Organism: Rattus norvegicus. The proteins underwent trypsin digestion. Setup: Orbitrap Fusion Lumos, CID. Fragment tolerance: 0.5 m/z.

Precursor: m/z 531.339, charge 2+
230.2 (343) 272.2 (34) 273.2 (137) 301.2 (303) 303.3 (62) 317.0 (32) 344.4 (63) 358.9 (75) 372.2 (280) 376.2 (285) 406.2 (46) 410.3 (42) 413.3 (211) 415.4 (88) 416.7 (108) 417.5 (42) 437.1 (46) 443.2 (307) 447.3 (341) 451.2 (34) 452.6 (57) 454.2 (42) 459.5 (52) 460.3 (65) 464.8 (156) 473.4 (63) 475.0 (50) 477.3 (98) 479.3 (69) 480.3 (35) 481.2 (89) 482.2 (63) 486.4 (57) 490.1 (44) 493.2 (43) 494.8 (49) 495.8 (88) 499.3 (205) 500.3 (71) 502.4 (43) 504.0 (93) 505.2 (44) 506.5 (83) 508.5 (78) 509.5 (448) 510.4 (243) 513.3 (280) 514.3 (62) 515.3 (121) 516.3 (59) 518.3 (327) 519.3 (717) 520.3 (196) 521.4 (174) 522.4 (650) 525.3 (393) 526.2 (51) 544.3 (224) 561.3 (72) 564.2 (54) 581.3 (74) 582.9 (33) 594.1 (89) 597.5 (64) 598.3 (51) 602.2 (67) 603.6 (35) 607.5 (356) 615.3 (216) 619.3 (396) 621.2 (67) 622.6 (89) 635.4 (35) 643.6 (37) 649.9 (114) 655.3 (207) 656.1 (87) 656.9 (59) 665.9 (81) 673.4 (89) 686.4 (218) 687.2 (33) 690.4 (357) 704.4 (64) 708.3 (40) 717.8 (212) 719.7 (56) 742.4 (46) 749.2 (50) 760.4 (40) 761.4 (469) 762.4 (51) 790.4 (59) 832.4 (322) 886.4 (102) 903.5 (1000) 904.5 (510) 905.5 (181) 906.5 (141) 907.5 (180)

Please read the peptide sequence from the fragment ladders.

Precursor m/z 531.339, charge 2+, neutral mass 1060.663 Da.

y fragments, read from the C-terminus, starting with one water and one proton (19.018):
y1 376.2: +357.2 = K(+229.16)
y2 447.3: +71.1 = A
y3 518.3: +71.0 = A
y4 619.3: +101.0 = T
y5 690.4: +71.1 = A
y6 761.4: +71.0 = A
Difference between MH+ and the last y ion: 300.3 = A with the terminal +229.16

With a proton (1.007) as the starting point, the b ladder from the N-terminus reads:
b1 301.2: +300.2 = A with the terminal +229.16
b2 372.2: +71.0 = A
b3 443.2: +71.0 = A
b4 544.3: +101.1 = T
b5 615.3: +71.0 = A
b6 686.4: +71.1 = A
Delta (MH+ - H2O - last b): 357.3 = K(+229.16)

The peptide comes out as [TMT6plex]-AAATAAK[TMT6plex], calculated mass 1060.665 Da.

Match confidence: 98%
Peak identities: 522.4 precursor-H2O^2 | 761.4 y6 | 619.3 y4 | 690.4 y5 | 447.3 y2 | 518.3 y3 | 443.2 b3 | 301.2 b1 | 376.2 y1 | 372.2 b2 | 544.3 b4 | 686.4 b6 | 615.3 b5 | 273.2 a1 | 762.4 y6 isotope